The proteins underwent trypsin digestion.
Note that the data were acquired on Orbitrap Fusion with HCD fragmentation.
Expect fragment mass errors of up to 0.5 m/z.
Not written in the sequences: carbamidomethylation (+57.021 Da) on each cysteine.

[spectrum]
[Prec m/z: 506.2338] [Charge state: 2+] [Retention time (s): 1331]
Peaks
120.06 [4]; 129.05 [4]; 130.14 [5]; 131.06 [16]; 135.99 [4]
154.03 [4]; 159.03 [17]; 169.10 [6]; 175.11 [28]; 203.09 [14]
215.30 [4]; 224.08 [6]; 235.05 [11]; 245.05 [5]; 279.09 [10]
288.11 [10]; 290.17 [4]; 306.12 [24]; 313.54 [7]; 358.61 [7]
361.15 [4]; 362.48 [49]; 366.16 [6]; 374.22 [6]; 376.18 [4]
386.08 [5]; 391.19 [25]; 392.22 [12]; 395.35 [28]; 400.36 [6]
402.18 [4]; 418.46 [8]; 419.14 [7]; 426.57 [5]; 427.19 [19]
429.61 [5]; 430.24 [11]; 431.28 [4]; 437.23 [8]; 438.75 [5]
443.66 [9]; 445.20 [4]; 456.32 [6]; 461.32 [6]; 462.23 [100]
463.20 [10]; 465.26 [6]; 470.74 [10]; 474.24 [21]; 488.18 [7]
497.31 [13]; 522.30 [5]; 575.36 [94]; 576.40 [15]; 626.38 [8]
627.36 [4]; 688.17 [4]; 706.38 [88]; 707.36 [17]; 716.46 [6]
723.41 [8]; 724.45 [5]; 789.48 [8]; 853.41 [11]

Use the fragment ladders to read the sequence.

Precursor neutral mass is 1010.453 Da (m/z 506.2338, charge state 2+).

y series from the C-terminal end, starting value H2O + H+ (19.018):
y1 175.11: +156.09 = R
y2 290.17: +115.06 = D
y3 391.19: +101.02 = T
y4 462.23: +71.04 = A
y5 575.36: +113.13 = L/I
y6 706.38: +131.02 = M
y7 853.41: +147.03 = a mass that would fit F, or M(+15.99)
Remaining mass between the last y ion and MH+: 158.05 = possibly A + S, or G + T

b series read N-terminus first; origin at a proton (1.007):
b2 159.03: +158.02 = possibly A + S, or G + T
b3 306.12: +147.09 = a mass that would fit F, or M(+15.99)
b4 437.23: +131.11 = M

From these steps alone: <158.02><147.09>MLATDR. Any L could be I.

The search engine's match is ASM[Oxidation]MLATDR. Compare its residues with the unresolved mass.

AS weighs 158.069, for the gap of 158.02.
M[Oxidation] weighs 147.035, for the gap of 147.09.
The peptide's calculated mass is 1010.453 Da.

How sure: high
Peak annotations:
462.23 y4
575.36 y5
706.38 y6
175.11 y1
391.19 y3
306.12 b3
427.19 y7^2
159.03 b2
707.36 y6+i
131.06 a2
576.40 y5+i
497.31 p-H2O^2
853.41 y7
463.20 y4+i
288.11 b3-H2O
470.74 y8^2
437.23 b4
419.14 b4-H2O
374.22 y3-NH3
290.17 y2
445.20 y4-NH3